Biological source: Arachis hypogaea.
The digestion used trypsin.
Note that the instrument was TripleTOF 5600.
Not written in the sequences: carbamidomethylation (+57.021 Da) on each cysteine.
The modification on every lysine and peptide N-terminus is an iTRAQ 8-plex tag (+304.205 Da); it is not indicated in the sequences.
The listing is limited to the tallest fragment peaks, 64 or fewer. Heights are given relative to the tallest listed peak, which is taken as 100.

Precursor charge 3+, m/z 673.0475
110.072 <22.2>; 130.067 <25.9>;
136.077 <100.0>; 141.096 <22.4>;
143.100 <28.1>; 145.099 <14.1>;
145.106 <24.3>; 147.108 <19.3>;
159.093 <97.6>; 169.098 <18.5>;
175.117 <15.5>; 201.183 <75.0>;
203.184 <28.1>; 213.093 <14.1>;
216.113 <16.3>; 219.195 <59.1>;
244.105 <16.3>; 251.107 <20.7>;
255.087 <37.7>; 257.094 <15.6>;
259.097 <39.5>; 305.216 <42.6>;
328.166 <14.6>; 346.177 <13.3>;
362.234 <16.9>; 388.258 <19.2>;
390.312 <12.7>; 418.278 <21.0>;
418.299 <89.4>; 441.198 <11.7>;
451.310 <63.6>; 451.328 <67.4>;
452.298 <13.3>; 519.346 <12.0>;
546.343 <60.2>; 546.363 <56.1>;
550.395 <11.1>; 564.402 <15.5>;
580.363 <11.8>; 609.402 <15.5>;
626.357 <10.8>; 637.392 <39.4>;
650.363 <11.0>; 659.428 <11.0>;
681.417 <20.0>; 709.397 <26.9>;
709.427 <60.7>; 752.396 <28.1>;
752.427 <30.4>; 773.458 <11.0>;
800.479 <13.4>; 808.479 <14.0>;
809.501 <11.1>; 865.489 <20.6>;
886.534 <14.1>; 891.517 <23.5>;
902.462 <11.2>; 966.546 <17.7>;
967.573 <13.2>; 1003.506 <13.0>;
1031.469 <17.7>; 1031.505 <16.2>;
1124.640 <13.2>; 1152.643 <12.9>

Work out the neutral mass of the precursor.
The calculation (m/z − 1.00728) × 3 returns 2016.121 Da.

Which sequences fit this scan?
IQYVTGWLDGEK [99%]

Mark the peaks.
y_1+ 451.31, y_2+ 580.36, y_3+ 637.39, y_4+ 752.40, y_5+ 865.49, b_1+ 418.30, b_2+ 546.36, b_3+ 709.43, b_4+ 808.48, b_6+ 966.55, b_7+ 1152.64, b_5-H2O+ 891.52, a_3+ 681.42, a_7+ 1124.64, Imm-Y 136.08, Imm-W 159.09, tag ion 305.22

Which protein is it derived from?
FAD-binding PCMH-type domain-containing protein (Ahy_B03g062117, A0A444ZT41), residues 432 to 443.

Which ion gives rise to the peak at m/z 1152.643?
The m/z 1152.643 peak is b_7+, meaning the first 7 residues (IQYVTGW), charge 1+.

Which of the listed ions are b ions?
b1, b2, b3, b4, b6 and b7.

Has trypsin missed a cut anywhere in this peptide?
No site was missed.